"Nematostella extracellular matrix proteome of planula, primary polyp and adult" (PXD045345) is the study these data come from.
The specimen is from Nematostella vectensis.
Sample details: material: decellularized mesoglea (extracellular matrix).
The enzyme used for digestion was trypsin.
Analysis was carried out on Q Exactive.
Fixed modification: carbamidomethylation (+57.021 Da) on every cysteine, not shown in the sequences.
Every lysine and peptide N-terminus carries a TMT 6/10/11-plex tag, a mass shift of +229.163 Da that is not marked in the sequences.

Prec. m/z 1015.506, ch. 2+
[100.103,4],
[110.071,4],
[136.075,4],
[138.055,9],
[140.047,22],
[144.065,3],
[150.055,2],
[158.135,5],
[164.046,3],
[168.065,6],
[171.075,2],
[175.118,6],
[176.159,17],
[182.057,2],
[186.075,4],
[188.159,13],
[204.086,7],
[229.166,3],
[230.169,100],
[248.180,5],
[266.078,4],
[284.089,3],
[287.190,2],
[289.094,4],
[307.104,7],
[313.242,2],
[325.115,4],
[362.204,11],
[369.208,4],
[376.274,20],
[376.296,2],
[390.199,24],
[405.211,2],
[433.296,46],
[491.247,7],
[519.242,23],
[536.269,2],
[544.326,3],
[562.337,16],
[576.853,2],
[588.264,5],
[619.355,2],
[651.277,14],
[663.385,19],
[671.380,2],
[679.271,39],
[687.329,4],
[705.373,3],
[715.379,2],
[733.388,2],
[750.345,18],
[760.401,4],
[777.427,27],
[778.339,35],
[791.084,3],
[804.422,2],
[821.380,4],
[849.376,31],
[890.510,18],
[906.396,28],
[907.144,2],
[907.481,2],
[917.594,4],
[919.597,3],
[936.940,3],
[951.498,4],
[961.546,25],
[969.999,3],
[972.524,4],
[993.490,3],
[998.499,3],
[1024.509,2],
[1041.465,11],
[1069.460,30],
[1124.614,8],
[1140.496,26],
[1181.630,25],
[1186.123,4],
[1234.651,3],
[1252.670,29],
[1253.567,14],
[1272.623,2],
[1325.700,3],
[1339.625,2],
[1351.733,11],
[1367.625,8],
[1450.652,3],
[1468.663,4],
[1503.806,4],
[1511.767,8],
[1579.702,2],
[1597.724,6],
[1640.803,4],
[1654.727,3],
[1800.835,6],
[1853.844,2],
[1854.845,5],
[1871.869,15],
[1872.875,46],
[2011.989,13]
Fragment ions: 136.075: immonium Y | 230.169: cleaved tag | 362.204: a1 | 376.274: y1 | 390.199: b1 | 405.211: int GYAL | 433.296: y2 | 491.247: a2 | 519.242: b2 | 544.326: y3-H2O | 562.337: y3 | 651.277: a3 | 663.385: y4 | 679.271: b3 | 750.345: a4 | 760.401: y5-NH3 | 777.427: y5 | 778.339: b4 | 821.380: a5 | 849.376: b5 | 890.510: y6 | 906.396: b6 | 961.546: y7 | 1041.465: a7 | 1069.460: b7 | 1124.614: y8 | 1140.496: b8 | 1181.630: y9 | 1234.651: y10-H2O | 1252.670: y10 | 1339.625: a10 | 1351.733: y11 | 1367.625: b10 | 1450.652: b11-H2O | 1468.663: b11 | 1511.767: y12 | 1579.702: b12-H2O | 1597.724: b12 | 1640.803: y13 | 1654.727: b13
Leading candidate: CECVAGYALNTEGK
Match confidence: very high
Modifications: only the fixed ones | Molecular formula: C80[13C]8H142N20[15N]2O28S2 | Monoisotopic mass: 2029.0014 Da | Observed mass: 2028.997 Da